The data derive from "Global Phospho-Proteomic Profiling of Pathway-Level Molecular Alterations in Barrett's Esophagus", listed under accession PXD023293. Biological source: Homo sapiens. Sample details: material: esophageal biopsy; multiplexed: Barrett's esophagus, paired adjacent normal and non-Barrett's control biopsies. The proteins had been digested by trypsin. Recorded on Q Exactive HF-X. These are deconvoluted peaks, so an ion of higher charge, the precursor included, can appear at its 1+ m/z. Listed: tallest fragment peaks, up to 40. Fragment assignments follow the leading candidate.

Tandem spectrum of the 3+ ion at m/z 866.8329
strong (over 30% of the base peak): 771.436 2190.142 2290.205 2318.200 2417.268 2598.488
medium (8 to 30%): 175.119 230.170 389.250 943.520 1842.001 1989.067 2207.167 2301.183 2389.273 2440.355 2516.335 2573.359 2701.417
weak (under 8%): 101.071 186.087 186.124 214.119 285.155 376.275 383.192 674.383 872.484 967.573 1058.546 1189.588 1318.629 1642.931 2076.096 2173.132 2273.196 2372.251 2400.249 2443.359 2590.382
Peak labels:
m/z 2598.488: precursor
m/z 175.119: y1
m/z 230.170: tag ion
m/z 1642.931: y13
m/z 101.071: Q immonium
Best hit: GELALK[TMT6plex]DAQAK[TMT6plex]VDELEAALR (uncertain, 60%)
Precursor neutral mass: 2597.477 Da